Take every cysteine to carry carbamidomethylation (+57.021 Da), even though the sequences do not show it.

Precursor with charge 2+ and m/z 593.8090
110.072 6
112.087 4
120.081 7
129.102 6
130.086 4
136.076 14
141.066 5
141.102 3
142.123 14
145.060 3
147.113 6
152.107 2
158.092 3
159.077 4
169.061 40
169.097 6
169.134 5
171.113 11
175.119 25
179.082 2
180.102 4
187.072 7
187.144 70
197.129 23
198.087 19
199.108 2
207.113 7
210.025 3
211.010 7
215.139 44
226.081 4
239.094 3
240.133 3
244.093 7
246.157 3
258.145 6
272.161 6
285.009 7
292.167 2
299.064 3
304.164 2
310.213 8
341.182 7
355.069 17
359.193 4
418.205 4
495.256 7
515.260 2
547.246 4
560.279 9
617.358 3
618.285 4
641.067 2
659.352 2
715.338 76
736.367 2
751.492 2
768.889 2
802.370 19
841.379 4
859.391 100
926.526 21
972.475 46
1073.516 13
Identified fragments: 175.119 -> y1, 304.164 -> y2, 418.205 -> y3, 547.246 -> y4, 618.285 -> y5, 715.338 -> y6, 802.370 -> y7, 859.391 -> y8, 972.475 -> y9, 1073.516 -> y10, 215.139 -> b2, 158.092 -> y1-NH3, 841.379 -> y8-H2O, 197.129 -> b2-H2O, 310.213 -> b3-H2O, 187.144 -> a2, 141.102 -> PA-CO internal, 145.060 -> GS internal, 169.097 -> PA internal, 171.113 -> IG internal, 226.081 -> EN-H2O internal, 240.133 -> IGS-H2O internal, 244.093 -> EN internal, 258.145 -> IGS internal, 272.161 -> TIG internal, 359.193 -> TIGS internal, 112.087 -> Imm-R-NH3
Proposed peptide: ITIGSPAENER, probability 0.99
Chemical formula: C49H83N15O19
Theoretical neutral mass: 1185.5990 Da
Matched intensity: 66%
Neutral mass: 1185.603 Da
Residues whose order the peaks leave open: none

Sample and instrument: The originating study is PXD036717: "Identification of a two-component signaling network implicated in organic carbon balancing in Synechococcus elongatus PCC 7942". The analysed material came from Synechococcus elongatus PCC 7942 = FACHB-805. Recorded for this sample: strain: PCC 7942; material: cells; genotype: sucrose export strain (CscB-SPS); extract: streptavidin-enriched biotinylated proteins; comparison: ManS-APEX2 bait versus parent strain without fusion. Protease for the digest: trypsin. MS/MS acquired on Q Exactive. Where isotope peaks gave a fragment's charge, it was converted to its singly charged m/z.